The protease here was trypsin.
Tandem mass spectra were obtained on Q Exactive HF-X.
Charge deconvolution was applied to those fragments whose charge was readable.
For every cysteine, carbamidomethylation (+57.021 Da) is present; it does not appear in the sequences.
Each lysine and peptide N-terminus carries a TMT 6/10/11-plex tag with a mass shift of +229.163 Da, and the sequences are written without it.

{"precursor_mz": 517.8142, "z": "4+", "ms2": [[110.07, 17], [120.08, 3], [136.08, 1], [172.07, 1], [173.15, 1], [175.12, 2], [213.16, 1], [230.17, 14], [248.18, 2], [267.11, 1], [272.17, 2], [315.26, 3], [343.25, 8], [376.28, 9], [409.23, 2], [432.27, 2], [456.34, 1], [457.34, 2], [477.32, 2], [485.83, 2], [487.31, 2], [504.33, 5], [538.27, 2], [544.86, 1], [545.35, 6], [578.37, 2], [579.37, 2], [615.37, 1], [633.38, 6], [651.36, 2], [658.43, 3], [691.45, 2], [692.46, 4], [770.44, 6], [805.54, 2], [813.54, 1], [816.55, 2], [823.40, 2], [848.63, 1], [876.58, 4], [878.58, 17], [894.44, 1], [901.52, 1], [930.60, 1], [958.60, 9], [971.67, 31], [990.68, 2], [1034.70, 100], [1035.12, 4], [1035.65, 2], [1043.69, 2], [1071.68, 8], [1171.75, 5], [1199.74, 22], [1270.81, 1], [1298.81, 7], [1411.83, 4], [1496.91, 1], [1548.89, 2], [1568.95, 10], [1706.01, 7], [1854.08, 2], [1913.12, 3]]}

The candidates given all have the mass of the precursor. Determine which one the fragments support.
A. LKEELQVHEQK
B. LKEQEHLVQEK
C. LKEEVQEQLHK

A; LKEELQVHEQK. b and y ions matched in the spectrum: 9 for A, 3 for B and 3 for C.

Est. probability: 0.99
Ion assignments:
376.28 y1+
504.33 y2+
633.38 y3+
770.44 y4+
343.25 b1+
958.60 b4+
1071.68 b5+
1199.74 b6+
1298.81 b7+
487.31 y2-NH3+
615.37 y3-H2O+
315.26 a1+
930.60 a4+
1043.69 a5+
1171.75 a6+
1270.81 a7+
110.07 immonium H
230.17 tag ion